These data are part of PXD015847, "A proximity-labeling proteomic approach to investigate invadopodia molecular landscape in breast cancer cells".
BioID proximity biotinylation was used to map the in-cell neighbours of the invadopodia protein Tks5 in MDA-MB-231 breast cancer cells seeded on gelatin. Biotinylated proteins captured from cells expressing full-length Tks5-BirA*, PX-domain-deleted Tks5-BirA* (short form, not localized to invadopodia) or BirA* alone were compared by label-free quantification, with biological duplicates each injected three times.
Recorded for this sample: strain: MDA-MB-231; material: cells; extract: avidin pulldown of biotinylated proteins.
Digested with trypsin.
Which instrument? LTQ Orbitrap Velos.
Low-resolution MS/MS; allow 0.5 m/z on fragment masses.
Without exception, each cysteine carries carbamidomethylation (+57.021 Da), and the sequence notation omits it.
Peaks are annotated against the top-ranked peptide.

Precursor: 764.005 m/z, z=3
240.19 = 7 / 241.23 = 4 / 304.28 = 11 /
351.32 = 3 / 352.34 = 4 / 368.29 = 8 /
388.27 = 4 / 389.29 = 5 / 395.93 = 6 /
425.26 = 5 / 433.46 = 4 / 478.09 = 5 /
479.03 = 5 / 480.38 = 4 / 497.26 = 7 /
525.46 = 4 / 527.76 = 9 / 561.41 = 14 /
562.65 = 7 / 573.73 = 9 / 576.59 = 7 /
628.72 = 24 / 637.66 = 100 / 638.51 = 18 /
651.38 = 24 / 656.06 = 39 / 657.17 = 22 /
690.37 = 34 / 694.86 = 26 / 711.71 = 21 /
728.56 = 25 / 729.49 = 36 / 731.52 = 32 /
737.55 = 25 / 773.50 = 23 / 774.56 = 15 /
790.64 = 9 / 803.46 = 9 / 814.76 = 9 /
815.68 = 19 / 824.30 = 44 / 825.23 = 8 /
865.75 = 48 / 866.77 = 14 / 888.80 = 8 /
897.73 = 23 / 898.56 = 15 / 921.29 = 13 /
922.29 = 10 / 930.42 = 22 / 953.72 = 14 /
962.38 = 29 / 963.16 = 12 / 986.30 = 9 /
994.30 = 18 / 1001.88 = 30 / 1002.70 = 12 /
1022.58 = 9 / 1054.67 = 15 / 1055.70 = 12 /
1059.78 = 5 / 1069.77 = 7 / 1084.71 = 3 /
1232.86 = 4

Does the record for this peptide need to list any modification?
Affirmative: cyclisation to pyroglutamate on the N-terminus and oxidation on M5.

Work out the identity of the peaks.
304.28 y2 +ER, 561.41 y4 +KE, 690.37 y5 +E, 803.46 y6 +L, 637.66 y9++ +QRW, 425.26 y9+++, 694.86 y10++ +D, 824.30 y12++ +EE, 897.73 y13++ +M(+15.99), 962.38 y14++ +E, 240.19 b2 +(-17.03)-QQ, 368.29 b3 +Q, 497.26 b4 +E, 651.38 b10++, 865.75 b13++ +WLE, 994.30 b15++ +KE

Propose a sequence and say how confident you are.
(-17.03)-QQQEM(+15.99)EEDQRWLEKEER
P(correct): 99%

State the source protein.
Focal adhesion kinase 1 (PTK2, Q05397), residues 815 to 831.